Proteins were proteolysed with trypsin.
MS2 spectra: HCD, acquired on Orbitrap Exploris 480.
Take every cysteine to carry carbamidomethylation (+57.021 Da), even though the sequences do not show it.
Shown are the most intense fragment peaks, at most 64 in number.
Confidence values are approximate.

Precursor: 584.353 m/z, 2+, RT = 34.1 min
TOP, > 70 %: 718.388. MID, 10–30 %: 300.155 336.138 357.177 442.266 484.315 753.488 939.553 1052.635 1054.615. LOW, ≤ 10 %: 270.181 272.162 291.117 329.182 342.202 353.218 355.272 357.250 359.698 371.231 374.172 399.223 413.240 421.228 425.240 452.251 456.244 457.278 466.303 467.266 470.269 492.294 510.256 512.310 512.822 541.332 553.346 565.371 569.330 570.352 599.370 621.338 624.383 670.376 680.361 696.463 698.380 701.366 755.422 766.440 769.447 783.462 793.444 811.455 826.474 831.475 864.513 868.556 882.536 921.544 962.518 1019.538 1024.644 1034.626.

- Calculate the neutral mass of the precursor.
  1166.691 Da, the result of (m/z minus 1.00728) times 2.

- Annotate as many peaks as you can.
  939.55: b9, 1052.64: b10, 357.18: b4, 300.16: b3, 484.32: int. ELKL, 1054.62: y10, 811.46: b8, 1034.63: b10-H2O, 569.33: b6, 357.25: y3, 329.18: a4, 371.23: int. ELK, 680.36: b7-H2O, 921.54: b9-H2O, 342.20: int. LVE, 793.44: b8-H2O, 399.22: int. EGLV, 868.56: y8, 541.33: a6, 355.27: int. LKL, 270.18: int. GLV, 599.37: y5, 272.16: a3, 783.46: a8, 452.25: b5-H2O, 1024.64: a10, 353.22: int. ELK-H2O

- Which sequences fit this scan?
  - IGEGLVELKLP | high, 99%

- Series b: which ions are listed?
  b3, b4, b6, b8, b9 and b10.

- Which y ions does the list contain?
  y3, y5, y8 and y10.

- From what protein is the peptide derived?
  NADH-quinone oxidoreductase subunit I (nuoI, Q1D8T0), residues 208 to 218.